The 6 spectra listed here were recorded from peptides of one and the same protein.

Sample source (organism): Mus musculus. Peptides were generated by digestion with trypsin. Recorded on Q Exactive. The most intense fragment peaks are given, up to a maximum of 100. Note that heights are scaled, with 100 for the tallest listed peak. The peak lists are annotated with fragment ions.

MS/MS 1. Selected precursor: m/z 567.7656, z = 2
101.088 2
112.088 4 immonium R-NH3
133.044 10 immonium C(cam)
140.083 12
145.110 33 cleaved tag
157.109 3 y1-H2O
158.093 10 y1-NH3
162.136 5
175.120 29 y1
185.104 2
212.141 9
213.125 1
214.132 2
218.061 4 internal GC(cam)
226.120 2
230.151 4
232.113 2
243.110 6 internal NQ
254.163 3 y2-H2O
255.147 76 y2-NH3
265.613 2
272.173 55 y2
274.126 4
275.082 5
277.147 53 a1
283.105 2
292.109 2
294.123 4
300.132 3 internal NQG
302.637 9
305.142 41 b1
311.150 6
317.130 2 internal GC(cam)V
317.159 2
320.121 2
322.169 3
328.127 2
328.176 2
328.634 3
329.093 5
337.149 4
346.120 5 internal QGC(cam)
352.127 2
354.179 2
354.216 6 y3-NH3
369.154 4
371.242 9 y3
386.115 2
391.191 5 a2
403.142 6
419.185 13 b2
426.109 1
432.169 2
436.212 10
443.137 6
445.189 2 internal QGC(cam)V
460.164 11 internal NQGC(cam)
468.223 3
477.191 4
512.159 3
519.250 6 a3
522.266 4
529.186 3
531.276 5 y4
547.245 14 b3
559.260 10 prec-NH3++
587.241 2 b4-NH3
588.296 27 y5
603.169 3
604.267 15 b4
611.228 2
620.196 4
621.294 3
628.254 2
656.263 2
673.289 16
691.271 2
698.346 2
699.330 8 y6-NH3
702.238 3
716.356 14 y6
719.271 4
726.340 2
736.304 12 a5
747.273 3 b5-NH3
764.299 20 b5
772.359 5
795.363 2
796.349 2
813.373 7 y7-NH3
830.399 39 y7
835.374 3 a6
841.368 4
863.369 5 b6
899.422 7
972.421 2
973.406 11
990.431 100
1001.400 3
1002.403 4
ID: (itraq4)-C(cam)NQGC(cam)VPR
Reliability: 0.99

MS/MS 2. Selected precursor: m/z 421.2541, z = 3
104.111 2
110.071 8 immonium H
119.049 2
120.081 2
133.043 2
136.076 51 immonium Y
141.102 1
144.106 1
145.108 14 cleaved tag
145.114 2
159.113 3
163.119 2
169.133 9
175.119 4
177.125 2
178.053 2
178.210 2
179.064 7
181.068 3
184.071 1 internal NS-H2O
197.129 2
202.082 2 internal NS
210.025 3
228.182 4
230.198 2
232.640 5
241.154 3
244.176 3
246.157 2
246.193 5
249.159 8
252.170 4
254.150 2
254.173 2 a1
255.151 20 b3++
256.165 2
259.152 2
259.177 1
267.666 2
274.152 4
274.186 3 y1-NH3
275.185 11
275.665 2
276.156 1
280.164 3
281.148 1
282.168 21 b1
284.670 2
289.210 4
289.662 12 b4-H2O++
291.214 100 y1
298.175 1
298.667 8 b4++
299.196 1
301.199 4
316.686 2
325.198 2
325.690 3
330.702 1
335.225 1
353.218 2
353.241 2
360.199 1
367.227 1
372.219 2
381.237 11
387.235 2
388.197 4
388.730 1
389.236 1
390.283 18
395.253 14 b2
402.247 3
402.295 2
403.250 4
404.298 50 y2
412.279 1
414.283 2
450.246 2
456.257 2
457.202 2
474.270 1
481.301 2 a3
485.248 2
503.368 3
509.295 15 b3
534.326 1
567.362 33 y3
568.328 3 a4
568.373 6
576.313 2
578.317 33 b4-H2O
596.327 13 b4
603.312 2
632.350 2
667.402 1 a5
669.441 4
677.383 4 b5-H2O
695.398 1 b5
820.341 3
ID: (itraq4)-HLNSVYLK(itraq4)
Reliability: 0.99

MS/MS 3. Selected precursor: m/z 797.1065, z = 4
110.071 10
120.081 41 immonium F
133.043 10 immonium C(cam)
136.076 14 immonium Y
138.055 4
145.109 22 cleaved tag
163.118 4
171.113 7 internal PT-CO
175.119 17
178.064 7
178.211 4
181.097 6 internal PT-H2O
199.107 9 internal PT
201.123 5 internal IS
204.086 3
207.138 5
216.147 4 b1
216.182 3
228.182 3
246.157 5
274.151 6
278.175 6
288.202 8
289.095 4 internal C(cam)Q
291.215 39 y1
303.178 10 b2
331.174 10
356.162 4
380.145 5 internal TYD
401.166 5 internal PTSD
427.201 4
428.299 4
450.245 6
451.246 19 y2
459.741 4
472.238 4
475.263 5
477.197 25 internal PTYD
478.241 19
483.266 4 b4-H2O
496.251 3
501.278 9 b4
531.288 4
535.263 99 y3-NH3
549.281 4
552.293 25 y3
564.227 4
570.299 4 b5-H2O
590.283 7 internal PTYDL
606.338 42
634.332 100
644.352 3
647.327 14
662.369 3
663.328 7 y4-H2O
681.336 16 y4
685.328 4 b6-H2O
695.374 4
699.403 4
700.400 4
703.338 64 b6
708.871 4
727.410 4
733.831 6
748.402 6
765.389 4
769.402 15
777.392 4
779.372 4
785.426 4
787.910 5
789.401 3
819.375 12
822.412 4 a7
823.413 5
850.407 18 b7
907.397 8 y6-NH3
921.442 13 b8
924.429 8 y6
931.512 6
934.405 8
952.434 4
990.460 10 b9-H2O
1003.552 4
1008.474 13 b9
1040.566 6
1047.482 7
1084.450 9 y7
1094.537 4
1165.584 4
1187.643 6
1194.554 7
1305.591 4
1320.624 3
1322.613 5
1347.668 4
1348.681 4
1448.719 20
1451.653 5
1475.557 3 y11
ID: (itraq4)-ASPTSDFASPTYDLISSGC(cam)C(cam)QDETC(cam)K(itraq4)
Reliability: 0.99

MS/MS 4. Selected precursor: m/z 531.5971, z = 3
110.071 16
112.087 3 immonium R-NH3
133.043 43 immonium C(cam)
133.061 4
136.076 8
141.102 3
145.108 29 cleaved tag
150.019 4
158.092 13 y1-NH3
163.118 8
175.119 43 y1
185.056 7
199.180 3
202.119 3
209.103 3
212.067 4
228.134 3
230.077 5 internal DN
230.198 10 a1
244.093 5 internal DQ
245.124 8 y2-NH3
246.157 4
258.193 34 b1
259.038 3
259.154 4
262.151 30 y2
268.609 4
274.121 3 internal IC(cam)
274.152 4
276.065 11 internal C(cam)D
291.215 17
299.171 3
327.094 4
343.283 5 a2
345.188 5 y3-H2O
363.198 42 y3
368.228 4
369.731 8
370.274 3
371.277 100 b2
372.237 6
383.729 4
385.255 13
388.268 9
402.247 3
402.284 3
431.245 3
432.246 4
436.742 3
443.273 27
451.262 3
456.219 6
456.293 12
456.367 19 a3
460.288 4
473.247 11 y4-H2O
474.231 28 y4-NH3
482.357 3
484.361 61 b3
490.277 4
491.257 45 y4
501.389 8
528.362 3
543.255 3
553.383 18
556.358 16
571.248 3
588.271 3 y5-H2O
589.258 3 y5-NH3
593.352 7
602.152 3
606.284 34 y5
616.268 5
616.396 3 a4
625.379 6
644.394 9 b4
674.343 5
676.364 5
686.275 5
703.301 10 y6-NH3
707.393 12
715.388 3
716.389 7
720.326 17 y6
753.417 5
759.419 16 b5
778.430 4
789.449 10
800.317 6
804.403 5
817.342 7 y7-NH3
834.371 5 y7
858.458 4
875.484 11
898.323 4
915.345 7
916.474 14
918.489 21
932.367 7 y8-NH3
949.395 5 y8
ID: (itraq4)-ILIC(cam)DNNDQTSR
Reliability: 0.99

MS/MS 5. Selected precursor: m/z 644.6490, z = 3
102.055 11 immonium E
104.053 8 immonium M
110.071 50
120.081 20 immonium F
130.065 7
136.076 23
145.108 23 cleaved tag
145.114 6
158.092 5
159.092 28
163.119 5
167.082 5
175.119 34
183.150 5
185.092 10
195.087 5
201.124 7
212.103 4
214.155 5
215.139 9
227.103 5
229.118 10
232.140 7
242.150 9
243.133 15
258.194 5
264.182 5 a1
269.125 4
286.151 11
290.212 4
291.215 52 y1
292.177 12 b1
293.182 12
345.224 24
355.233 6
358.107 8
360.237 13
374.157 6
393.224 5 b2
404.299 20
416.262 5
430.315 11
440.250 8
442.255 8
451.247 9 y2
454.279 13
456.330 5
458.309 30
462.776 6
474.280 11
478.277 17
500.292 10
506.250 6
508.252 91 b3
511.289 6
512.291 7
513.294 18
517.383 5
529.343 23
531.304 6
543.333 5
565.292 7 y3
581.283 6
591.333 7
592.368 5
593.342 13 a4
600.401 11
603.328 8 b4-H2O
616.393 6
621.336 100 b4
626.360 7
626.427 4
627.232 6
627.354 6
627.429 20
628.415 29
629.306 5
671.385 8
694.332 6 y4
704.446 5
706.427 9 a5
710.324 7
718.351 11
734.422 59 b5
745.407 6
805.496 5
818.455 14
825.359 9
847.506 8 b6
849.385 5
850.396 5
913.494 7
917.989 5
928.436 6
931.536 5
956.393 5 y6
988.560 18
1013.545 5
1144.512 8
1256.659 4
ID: (itraq4)-FTDLLLEM(ox)DENC(cam)K(itraq4)
Reliability: 0.99

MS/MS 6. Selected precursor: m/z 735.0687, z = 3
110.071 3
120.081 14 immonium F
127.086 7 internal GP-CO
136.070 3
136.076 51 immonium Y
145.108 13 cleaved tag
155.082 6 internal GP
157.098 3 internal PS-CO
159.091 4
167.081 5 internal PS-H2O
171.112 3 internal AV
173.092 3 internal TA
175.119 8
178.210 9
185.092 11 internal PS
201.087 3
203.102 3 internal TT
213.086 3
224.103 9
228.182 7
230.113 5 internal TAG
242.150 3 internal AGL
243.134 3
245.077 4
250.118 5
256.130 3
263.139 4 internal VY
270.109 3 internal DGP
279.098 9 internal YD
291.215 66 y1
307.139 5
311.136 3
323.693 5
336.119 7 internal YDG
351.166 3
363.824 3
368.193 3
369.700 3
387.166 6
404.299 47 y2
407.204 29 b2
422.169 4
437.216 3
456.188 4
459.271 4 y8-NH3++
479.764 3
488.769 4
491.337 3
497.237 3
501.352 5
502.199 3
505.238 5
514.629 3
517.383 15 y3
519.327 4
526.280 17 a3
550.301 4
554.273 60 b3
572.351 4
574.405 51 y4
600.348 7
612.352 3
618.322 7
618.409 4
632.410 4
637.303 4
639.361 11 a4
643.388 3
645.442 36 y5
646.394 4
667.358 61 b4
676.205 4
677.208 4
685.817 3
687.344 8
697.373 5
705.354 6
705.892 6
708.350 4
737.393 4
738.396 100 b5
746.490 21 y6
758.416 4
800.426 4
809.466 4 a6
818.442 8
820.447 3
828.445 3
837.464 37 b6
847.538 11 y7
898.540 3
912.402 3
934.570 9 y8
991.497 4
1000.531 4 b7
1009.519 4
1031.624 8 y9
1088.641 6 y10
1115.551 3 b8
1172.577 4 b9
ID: (itraq4)-FDFIAVYDGPSTTAGLLK(itraq4)
Reliability: 0.99

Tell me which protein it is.
CUB and zona pellucida-like domain-containing protein 1 (Cuzd1, P70412).

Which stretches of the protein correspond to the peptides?
FTDLLLEMDENCK (196-208), FDFIAVYDGPSTTAGLLK (209-226), ASPTSDFASPTYDLISSGCCQDETCK (444-469), HLNSVYLK (490-497), ILICDNNDQTSR (500-511), CNQGCVPR (512-519).

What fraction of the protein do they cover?
They cover 85 of 607 residues (14%).